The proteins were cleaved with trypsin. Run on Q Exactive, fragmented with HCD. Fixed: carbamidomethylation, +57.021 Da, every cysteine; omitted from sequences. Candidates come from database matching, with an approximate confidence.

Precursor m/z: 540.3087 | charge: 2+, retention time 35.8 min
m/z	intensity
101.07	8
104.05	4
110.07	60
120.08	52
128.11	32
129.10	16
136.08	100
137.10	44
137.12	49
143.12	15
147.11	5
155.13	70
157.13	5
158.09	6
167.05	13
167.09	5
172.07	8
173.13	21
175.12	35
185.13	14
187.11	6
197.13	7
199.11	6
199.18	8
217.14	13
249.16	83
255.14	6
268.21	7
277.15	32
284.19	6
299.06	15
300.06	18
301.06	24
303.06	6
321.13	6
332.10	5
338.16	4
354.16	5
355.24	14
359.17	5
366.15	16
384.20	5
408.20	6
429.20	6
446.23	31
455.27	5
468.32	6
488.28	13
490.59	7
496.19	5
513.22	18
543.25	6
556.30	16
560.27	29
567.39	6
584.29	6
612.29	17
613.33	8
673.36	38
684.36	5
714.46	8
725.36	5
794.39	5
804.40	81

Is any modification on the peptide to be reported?
Yes. Modification(s): a heavy SILAC label on K10.

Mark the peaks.
155.13 [y1]; 268.21 [y2]; 355.24 [y3]; 468.32 [y4]; 567.39 [y5]; 284.19 [y5^2]; 714.46 [y6]; 172.07 [b2]; 366.15 [b4]; 513.22 [b5]; 612.29 [b6]; 725.36 [b7]; 137.12 [y1-H2O]; 496.19 [b5-NH3]; 794.39 [b8-H2O]; 338.16 [a4]; 584.29 [a6]; 384.20 [int HFV]; 110.07 [immonium H]; 120.08 [immonium F]

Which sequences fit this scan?
NGGHFVISIK[Label:13C(6)15N(2)]
Confidence in the match: 99%